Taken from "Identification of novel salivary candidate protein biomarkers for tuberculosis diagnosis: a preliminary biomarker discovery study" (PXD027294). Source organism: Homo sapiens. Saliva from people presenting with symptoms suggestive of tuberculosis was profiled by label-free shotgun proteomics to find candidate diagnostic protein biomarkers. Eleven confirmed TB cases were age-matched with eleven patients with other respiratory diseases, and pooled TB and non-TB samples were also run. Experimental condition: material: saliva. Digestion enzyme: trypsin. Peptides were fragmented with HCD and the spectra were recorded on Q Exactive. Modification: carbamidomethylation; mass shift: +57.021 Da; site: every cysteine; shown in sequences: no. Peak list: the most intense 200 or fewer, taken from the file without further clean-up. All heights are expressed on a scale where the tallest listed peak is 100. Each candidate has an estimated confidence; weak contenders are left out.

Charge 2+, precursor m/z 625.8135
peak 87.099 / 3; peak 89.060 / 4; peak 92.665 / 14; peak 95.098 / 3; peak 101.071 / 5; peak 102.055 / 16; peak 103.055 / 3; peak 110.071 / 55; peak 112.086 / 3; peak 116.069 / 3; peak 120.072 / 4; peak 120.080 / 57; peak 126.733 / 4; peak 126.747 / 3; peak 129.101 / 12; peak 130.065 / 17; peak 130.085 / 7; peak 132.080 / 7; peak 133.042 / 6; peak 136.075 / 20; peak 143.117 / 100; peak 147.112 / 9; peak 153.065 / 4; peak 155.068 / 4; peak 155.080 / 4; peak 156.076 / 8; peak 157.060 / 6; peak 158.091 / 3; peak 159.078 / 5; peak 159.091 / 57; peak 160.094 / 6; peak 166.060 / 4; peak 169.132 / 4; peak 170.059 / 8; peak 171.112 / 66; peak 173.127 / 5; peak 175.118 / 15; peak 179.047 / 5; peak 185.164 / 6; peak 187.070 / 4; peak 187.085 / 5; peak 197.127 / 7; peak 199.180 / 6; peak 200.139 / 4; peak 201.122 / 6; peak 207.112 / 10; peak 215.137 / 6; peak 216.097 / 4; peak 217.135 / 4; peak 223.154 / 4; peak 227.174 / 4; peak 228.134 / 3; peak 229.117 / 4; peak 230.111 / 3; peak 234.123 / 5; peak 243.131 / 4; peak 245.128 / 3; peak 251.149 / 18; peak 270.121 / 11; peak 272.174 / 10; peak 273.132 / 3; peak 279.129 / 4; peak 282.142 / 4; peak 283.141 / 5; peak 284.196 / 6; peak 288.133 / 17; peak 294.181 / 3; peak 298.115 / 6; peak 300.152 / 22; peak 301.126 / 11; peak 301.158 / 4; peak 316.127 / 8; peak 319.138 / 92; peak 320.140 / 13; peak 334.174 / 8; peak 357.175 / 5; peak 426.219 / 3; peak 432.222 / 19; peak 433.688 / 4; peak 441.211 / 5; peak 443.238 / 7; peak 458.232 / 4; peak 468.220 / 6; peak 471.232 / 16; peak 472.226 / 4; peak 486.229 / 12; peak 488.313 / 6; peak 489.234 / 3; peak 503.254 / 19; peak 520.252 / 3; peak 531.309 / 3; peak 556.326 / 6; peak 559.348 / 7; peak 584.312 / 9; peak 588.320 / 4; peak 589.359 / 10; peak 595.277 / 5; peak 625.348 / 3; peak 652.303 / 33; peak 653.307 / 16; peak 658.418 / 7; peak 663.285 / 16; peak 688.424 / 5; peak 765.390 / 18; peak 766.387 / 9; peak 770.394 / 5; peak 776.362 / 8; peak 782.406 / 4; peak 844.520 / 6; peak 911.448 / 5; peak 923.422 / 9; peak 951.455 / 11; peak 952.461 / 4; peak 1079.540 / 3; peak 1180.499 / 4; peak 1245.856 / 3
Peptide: GLEWIGYIYH - firm
Mods: none
Elemental formula: C62H83N13O15
Backbone bonds with an ion: 8 of 9
From protein: Immunoglobulin heavy variable 4-30-2 (IGHV4-30-2, A0A087WSY4)
Protein positions: 65-74
Precursor neutral mass: 1249.612 Da
Peptide ends: one end was not made by the enzyme
Residues whose order the peaks leave open: G1-L2
Peak labels: 102.055 (imm E); 110.071 (imm H); 136.075 (imm Y); 143.117 (a2); 156.076 (y1); 159.091 (imm W); 160.094 (imm W 13C); 171.112 (b2); 215.137 (LE-CO internal); 243.131 (LE internal); 282.142 (b3-H2O); 288.133 (EW-CO internal); 298.115 (EW-H2O internal); 300.152 (b3); 301.126 (y2-H2O); 301.158 (b3 13C); 316.127 (EW internal); 319.138 (y2); 320.140 (y2 13C); 334.174 (IGY internal); 432.222 (y3); 468.220 (b4-H2O); 486.229 (b4); 520.252 (WIGY internal); 595.277 (y4); 652.303 (y5); 653.307 (y5 13C); 765.390 (y6); 766.387 (y6 13C); 951.455 (y7); 952.461 (y7 13C)